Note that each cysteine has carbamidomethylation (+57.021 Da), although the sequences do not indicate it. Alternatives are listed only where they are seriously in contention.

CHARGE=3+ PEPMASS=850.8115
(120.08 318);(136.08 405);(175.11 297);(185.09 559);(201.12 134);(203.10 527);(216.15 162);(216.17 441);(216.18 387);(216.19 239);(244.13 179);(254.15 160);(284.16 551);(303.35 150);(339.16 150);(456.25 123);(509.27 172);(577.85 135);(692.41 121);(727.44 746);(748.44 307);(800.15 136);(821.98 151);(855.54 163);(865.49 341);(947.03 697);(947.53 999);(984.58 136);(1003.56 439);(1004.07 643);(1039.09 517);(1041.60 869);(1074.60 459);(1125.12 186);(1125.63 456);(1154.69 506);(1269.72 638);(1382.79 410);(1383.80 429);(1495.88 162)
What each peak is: 727.44 is y7, 855.54 is y8 +K, 984.58 is y9 +E, 1041.60 is y10 +G, 1154.69 is y11 +L, 577.85 is y11(2+), 1269.72 is y12 +D, 1382.79 is y13 +L, 1495.88 is y14 +L, 748.44 is y14(2+), 821.98 is y15(2+) +F, 865.49 is y16(2+) +S, 947.03 is y17(2+) +Y, 1003.56 is y18(2+) +I, 1039.09 is y19(2+) +A, 1074.60 is y20(2+) +A, 1125.12 is y21(2+) +T, 203.10 is b2 +TT, 185.09 is b2-18, 284.16 is b3-18, 456.25 is b5-18, 175.11 is a2, 201.12 is internal TV, 244.13 is internal TAA, 120.08 is immonium F, 136.08 is immonium Y, 947.53 is y17(2+) iso1, 1004.07 is y18(2+) iso1, 1125.63 is y21(2+) iso1, 1383.80 is y13 iso1
Hits:
#1 TTVTAAIYSFLLDLGEKPALLGTR [very high]
Explained intensity: 85% | Cleavages seen: 16 of 23 | Neutral mass: 2549.413 Da | Order not fixed by the main ion series: P18-R24

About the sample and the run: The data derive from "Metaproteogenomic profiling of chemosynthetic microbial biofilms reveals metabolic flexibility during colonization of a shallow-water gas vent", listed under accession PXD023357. Recorded for this sample: organism: microbial mat metagenome (Epsilon- and Gammaproteobacteria); material: filamentous microbial biofilm; setting: shallow-water marine gas vent, about 3 m depth; extract: total protein, Laemmli buffer and urea, in-gel trypsin digest; method: label-free nanoLC-MS/MS, C18, Q Exactive HF, data-dependent acquisition. The protease used was trypsin.